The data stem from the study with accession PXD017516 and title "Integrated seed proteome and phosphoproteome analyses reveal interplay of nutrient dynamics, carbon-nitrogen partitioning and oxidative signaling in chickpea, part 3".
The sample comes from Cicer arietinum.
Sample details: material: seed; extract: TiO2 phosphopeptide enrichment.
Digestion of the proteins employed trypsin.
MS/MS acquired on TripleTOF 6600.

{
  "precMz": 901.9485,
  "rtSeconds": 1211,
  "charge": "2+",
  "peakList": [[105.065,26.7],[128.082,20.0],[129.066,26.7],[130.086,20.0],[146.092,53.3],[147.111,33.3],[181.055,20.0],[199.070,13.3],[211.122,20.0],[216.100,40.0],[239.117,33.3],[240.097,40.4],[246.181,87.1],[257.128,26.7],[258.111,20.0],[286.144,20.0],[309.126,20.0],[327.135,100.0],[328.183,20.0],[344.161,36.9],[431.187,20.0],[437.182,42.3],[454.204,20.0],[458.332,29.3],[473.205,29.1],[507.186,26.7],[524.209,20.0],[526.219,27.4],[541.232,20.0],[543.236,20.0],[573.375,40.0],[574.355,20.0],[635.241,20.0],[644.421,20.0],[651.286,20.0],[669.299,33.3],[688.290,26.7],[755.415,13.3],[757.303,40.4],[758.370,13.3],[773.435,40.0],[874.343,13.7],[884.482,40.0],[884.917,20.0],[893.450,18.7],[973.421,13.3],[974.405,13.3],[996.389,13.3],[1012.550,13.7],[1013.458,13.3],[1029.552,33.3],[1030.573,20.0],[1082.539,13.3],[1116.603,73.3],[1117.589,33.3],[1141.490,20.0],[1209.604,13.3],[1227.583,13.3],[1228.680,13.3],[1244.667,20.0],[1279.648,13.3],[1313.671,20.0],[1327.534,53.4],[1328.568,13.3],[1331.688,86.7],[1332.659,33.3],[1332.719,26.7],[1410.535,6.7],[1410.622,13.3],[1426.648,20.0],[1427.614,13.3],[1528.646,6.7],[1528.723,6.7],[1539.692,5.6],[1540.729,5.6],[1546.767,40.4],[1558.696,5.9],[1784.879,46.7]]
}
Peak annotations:
147.111  y(1)
246.181  y(2)
458.332  y(4)
773.435  y(7)
1029.552  y(9)
1116.603  y(10)
1244.667  y(11)
1331.688  y(12)
1546.767  y(14)
257.128  b(2)
344.161  b(3)
130.086  y(1)-NH3
884.482  y(8)-NH3
1012.550  y(9)-NH3
1313.671  y(12)-H2O
239.117  b(2)-H2O
240.097  b(2)-NH3
327.135  b(3)-NH3
454.204  b(4)-H2O
541.232  b(5)-H2O
669.299  b(6)-H2O
757.303  b(7)-NH3
1141.490  b(10)-H2O
1327.534  b(12)-H2O
1427.614  b(13)-NH3
1539.692  b(14)-H2O
893.450  p-NH3²⁺
431.187  QSQS internal
First choice: QQSQSQSQQEADVIVK
ID confidence: high
Modifications: none | Elemental formula: C73H123N23O30 | Precursor mass error: +1.0 ppm | Bonds covered: 10 of 15 | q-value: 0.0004 | From protein: Provicilin (LOC101515194, Q304D4) | Neutral mass: 1801.882 Da | Residues whose order the peaks leave open: E10-D12, V13-I14